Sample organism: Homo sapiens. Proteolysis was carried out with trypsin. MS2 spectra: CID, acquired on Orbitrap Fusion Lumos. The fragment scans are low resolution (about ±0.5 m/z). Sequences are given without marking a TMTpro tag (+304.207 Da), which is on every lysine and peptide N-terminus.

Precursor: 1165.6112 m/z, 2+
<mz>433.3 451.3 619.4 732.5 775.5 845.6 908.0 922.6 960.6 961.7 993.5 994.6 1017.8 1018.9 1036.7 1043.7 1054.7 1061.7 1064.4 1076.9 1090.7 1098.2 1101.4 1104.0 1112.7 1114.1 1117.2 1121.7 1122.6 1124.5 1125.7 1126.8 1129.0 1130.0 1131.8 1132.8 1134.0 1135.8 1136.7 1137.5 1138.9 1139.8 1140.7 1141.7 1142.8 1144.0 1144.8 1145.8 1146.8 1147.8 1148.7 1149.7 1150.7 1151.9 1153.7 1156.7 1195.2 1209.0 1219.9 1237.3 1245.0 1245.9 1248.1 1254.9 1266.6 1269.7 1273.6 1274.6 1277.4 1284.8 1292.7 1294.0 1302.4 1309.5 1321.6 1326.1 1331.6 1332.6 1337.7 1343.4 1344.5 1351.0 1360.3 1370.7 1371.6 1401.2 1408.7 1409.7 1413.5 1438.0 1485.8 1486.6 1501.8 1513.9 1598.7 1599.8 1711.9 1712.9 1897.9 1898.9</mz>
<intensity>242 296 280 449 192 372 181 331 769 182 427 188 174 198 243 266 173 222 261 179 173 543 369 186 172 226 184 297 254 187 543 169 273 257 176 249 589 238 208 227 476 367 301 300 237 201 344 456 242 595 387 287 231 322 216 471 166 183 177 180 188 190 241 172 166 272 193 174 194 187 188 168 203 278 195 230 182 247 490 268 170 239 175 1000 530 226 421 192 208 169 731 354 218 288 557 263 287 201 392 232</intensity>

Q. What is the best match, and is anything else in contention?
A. QWLIDTLYAFNSGNVER
P(correct): 0.99

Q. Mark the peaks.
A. 1370.7 (y12+); 960.6 (b5+); 1485.8 (y13+); 1598.7 (y14+); 1371.6 (y12+ isotope); 1337.7 (b8+); 732.5 (b3+); 993.5 (y9+); 1408.7 (b9+); 1897.9 (y16+); 845.6 (b4+); 1486.6 (y13+ isotope); 922.6 (y8+); 1711.9 (y15+); 619.4 (b2+); 1269.7 (y11+); 1043.7 (b6-H2O+); 1599.8 (y14+ isotope); 433.3 (b1+); 1898.9 (y16+ isotope); 1061.7 (b6+); 1712.9 (y15+ isotope); 775.5 (y7+); 1409.7 (b9+ isotope); 994.6 (y9+ isotope); 961.7 (b5+ isotope)

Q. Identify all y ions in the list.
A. y7, y8, y9, y11, y12, y13, y14, y15 and y16.